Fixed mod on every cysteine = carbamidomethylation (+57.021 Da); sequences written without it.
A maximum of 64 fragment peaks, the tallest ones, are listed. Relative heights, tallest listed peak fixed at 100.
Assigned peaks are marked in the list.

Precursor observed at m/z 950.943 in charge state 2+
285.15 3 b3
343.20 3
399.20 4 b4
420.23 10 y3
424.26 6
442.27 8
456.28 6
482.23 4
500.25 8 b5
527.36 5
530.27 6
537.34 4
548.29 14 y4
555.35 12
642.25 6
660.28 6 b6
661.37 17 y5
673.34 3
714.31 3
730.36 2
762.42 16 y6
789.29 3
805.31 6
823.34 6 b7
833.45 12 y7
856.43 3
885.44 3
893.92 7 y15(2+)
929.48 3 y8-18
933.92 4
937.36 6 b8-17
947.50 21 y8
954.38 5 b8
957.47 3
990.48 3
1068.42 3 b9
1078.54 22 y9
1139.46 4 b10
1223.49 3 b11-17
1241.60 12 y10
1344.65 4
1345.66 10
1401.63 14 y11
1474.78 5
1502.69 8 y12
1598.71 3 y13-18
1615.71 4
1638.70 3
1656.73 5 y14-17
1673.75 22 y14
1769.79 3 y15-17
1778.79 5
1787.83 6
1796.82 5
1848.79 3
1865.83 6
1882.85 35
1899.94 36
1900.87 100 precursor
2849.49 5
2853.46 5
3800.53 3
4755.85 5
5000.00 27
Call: NLGNTCYMNATLQCLK
Probability: 0.99
PTMs: only the fixed ones
Elemental formula: C78H129N23O26S3
Monoisotopic mass: 1899.8641 Da
Intensity explained: 56%
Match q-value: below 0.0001

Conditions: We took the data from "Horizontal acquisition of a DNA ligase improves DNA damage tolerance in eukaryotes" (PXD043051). Sample from Adineta vaga. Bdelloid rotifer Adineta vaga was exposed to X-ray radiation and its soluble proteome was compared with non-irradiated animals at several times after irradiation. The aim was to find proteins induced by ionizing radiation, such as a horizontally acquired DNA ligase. Conditions of this sample: material: whole animal soluble protein extract. Proteolysis: trypsin. Instrument of acquisition: timsTOF Pro.